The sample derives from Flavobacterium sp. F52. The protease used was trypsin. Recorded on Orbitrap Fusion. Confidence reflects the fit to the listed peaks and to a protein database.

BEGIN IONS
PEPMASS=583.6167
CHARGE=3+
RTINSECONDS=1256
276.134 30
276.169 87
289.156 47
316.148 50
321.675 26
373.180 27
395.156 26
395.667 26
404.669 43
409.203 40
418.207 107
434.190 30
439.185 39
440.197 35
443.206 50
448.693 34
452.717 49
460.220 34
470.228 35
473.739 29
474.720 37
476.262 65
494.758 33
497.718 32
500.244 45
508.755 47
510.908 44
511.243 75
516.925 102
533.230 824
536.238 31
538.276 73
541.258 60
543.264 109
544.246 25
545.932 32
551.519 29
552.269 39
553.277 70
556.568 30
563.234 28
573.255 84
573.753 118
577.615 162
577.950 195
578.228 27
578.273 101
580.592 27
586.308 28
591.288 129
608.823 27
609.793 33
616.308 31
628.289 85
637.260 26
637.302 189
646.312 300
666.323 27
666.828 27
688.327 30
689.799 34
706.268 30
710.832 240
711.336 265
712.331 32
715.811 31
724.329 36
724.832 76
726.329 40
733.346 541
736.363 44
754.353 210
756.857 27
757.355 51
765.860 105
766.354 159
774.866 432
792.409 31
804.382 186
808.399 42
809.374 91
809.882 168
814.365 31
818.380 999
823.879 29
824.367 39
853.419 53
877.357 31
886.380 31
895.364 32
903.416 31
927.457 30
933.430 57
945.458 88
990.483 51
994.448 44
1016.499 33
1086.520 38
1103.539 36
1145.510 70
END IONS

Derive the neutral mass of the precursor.
Applying (m/z − 1.00728) × 3 yields 1747.828 Da.

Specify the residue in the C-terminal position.
R = arginine.

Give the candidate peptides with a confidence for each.
ISQFKPDEASIDENR (prob. 99%)

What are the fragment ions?
818.380 is y14^2, 533.230 is y4, 733.346 is y6, 774.866 is y13^2, 646.312 is y5, 711.336 is y12^2 iso1, 710.832 is y12^2, 577.950 is prec-17^3, 637.302 is y11^2, 804.382 is y7, 809.882 is y14-18^2 iso1, 577.615 is prec-18^3, 766.354 is y13-17^2, 573.753 is y10^2 iso1, 543.264 is b10-18^2, 418.207 is y3, 765.860 is y13-18^2, 809.374 is y14-18^2, 945.458 is b8, 276.169 is int. FK, 628.289 is y11-18^2, 573.255 is y10^2, 1145.510 is y10, 933.430 is y8, 316.148 is int. SID, 289.156 is y2, 508.755 is b9^2, 500.244 is b9-17^2, 552.269 is b10^2, 1086.520 is b10-17, 1103.539 is b10, 1016.499 is b9, 927.457 is b8-18, 276.134 is int. QF, 666.828 is b12^2 iso1, 666.323 is b12^2
Another precursor seems to contribute: YHPHGDTSVYDAMVR [z=3] - 476.262 is y4, 591.288 is y5, 754.353 is y6, 853.419 is y7, 895.364 is b8